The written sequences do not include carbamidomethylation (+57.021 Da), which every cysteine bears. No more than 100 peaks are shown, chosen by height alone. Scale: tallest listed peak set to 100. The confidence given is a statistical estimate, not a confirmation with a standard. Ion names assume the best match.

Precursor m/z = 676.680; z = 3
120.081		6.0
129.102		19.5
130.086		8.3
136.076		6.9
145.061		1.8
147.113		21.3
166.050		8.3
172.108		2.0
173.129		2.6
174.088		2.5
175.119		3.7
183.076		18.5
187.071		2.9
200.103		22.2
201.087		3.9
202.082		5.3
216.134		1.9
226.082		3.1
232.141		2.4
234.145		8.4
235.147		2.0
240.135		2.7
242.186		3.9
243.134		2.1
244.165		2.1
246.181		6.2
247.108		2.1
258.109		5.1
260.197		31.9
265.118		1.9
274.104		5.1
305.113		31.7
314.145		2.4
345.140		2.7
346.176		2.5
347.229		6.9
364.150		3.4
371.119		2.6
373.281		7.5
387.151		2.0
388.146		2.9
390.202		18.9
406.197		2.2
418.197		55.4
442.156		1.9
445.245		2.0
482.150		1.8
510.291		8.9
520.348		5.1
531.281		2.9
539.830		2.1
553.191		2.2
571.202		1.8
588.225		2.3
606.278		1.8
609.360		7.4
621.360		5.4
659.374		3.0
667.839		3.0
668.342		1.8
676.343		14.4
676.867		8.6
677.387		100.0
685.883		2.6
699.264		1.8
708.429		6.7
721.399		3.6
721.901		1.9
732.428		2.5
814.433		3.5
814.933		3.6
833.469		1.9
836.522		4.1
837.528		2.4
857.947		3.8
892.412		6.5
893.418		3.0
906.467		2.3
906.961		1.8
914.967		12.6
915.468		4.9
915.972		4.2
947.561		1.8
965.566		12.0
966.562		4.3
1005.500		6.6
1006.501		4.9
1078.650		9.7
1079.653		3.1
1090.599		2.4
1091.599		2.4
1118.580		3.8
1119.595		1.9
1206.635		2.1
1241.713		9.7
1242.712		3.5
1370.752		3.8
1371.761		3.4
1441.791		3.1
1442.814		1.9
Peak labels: y1-18 at 129.10; y1-17 at 130.09; imm(Y) at 136.08; y1 at 147.11; a2 at 172.11; b2-17 at 183.08; b2 at 200.10; y2 at 246.18; int. GEA at 258.11; int. SGE at 274.10; b3 at 314.15; int. SGEA at 345.14; y3 at 347.23; int. AEY at 364.15; int. GEAE at 387.15; int. NSGE at 388.15; int. EYI at 406.20; y4 at 510.29; y9^2+ at 539.83; y5 at 609.36; y10^2+ at 621.36; y11^2+ at 685.88; y6 at 708.43; y12^2+ at 721.40; y12^2+ isotope at 721.90; y14^2+ at 814.43; y14^2+ isotope at 814.93; y7 at 836.52; y7 isotope at 837.53; y15^2+ at 857.95; y16^2+ at 914.97; y16^2+ isotope at 915.47; y16^2+ 2nd isotope at 915.97; y8-18 at 947.56; y8 at 965.57; y8 isotope at 966.56; y9 at 1078.65; y9 isotope at 1079.65; y10 at 1241.71; y10 isotope at 1242.71; y11 at 1370.75; y11 isotope at 1371.76; y12 at 1441.79
Candidates, best first:
#1 AQNSGEAEYIEKVVYTVK: 0.99
Mods: none
Elemental formula: C90H142N22O31
Theoretical neutral mass: 2027.0211 Da
Backbone bonds with an ion: 15 of 17
Organism: Homo sapiens
Neutral mass: 2027.018 Da

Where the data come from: The sample was sourced from Homo sapiens. Sample conditions: clinical group: histologically normal; time: fetal; material: gut; extract: basic reversed-phase peptide fractionation; method: basic reversed-phase fractionation, LTQ Orbitrap Elite; fraction: 06. Frag. method: HCD.